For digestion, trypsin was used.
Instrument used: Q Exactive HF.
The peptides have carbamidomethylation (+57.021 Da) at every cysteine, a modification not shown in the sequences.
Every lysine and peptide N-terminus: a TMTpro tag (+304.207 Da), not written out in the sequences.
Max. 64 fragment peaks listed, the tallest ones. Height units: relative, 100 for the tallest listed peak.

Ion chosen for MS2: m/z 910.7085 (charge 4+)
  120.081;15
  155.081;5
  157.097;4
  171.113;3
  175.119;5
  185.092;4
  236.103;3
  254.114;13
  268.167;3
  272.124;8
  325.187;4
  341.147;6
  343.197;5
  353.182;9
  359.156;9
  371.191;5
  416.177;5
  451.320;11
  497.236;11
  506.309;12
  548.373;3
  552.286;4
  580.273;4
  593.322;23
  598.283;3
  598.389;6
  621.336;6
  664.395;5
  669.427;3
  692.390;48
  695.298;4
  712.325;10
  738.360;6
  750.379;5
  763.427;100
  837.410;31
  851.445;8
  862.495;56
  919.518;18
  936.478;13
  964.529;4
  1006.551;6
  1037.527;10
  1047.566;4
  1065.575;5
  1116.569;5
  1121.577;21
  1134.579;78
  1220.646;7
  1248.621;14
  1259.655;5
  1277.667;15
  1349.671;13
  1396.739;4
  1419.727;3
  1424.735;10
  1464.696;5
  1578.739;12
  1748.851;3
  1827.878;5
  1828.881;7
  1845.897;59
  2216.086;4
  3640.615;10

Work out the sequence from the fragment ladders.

For the precursor at m/z 910.7085 in charge state 4+, the neutral mass is 3638.805 Da.

y ions read from the C-terminal end; the starting point is water plus a proton (19.018):
y1 175.119: +156.101 = R
y ion 506.309: +331.190 = a gap, left open
y ion 621.336: +115.027 = D
y ion 750.379: +129.043 = E
y ion 837.410: +87.031 = S
y ion 936.478: +99.068 = V
y ion 1037.527: +101.049 = T
y ion 1134.579: +97.052 = P
y ion 1248.621: +114.042 = N
y ion 1349.671: +101.050 = T
y ion 1464.696: +115.025 = D
y ion 1578.739: +114.043 = N
y ion 1748.851: +170.112 = a gap that could be A + V, or G + L/I
y ion 1845.897: +97.046 = P
y ion 2216.086: +370.189 = a gap, left open
From the end of the y ladder to the whole peptide (MH+): 1423.73 = a gap, left open

b ladder as read from the N-terminus, with a proton (1.007) as the base:
b ion 593.322: +592.315 = a gap that could be C(+57.02) + Q, after taking off the terminal +304.21
b ion 692.390: +99.068 = V
b ion 763.427: +71.037 = A
b ion 862.495: +99.068 = V
b ion 919.518: +57.023 = G
b ion 1006.551: +87.033 = S
b ion 1121.577: +115.026 = D
b ion 1220.646: +99.069 = V
b ion 1277.667: +57.021 = G
b ion 1424.735: +147.068 = F

What the steps support is [592.315]VAVGSDVGF[370.189]P[170.112]NDTNPTVSED[331.190]R; they leave the rest open.

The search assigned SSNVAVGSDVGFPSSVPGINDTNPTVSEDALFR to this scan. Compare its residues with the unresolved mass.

592.315 = (+304.21)-SSN (calculated 592.314)
370.189 = PSSV (calculated 370.185)
170.112 = GI (calculated 170.106)
331.190 = ALF (calculated 331.190)
Its calculated mass is 3638.802 Da, and the precursor gives 3638.805.

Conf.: 0.99
Peaks accounted for:
y1 175.119
y4 506.309
y5 621.336
y6 750.379
y7 837.410
y8 936.478
y9 1037.527
y10 1134.579
y11 1248.621
y12 1349.671
y13 1464.696
y14 1578.739
y16 1748.851
y17 1845.897
y21 2216.086
b3 593.322
b4 692.390
b5 763.427
b6 862.495
b7 919.518
b8 1006.551
b9 1121.577
b10 1220.646
b11 1277.667
b12 1424.735
y10-H2O 1116.569
y17-H2O 1827.878
y17-NH3 1828.881
b11-H2O 1259.655
a4 664.395
a12 1396.739
internal-PG 155.081
internal-VG 157.097
internal-VA 171.113
internal-PS 185.092
internal-PGI 268.167
internal-DVG 272.124
internal-VGSD 359.156
internal-PSSV 371.191
internal-PGIND 497.236
internal-PGINDT 598.283
immonium F 120.081